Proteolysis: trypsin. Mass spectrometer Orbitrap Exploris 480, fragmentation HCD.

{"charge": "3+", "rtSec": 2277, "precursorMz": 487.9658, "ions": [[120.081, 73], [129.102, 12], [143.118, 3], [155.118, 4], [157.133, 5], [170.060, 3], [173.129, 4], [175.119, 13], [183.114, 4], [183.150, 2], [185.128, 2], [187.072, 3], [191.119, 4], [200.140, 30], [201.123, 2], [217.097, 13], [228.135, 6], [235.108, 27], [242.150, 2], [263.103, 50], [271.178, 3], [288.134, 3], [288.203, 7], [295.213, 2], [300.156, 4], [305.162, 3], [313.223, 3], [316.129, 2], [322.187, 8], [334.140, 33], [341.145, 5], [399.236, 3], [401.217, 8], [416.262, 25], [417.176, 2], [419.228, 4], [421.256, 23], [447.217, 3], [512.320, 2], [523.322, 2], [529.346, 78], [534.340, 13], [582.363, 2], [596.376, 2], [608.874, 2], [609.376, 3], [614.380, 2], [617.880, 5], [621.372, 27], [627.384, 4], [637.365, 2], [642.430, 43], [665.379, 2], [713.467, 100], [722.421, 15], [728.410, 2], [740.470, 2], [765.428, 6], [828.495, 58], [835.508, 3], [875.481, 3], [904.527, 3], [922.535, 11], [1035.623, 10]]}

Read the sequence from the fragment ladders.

Neutral precursor mass: 1460.876 Da, from m/z 487.9658 at charge 3+.

With water plus a proton (19.018) as the starting point, the y ladder from the C-terminus reads:
y1 175.119: +156.101 = R
y2 322.187: +147.068 = F
y3 421.256: +99.069 = V
y4 534.340: +113.084 = L/I
y5 621.372: +87.032 = S
y6 722.421: +101.049 = T
y7 835.508: +113.087 = L/I
y8 922.535: +87.027 = S
y9 1035.623: +113.088 = L/I
From the final y ion to the whole peptide (MH+): 426.26 = an unread stretch

b-ion series, N-terminus onward, starting at 1.007 (a proton):
b2 228.135: +227.128 = a gap, perhaps A + R, or L/I + N, or Q + V
b? 627.384: +399.249 = an unread stretch
b? 740.470: +113.086 = L/I

Across the two ladders, b 228.135 to the complement of y 1035.623: 199.13 = a gap, perhaps A + K

Putting the steps together: (227.128 Da)(199.13 Da)LSLTSLVFR. This is not a full sequence. I and L are not distinguished.

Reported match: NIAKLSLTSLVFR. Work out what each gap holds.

The gap of 227.128 is NI, calculated 227.127.
The gap of 199.13 is AK, calculated 199.132.
Its calculated mass is 1460.871 Da, and the precursor gives 1460.876.

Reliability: 0.99
Explained peaks: 120.08: imm(F), 200.14: a2, 621.37: y5, 421.26: y3, 722.42: y6, 175.12: y1, 534.34: y4, 922.54: y8, 1035.62: y9, 322.19: y2, 228.14: b2, 617.88: y11++, 627.38: b6, 835.51: y7, 271.18: a3, 609.38: b6-H2O, 305.16: y2-NH3, 904.53: y8-H2O, 313.22: internal-IAK, 608.87: y11-H2O++, 740.47: b7, 582.36: y10++, 523.32: b5-NH3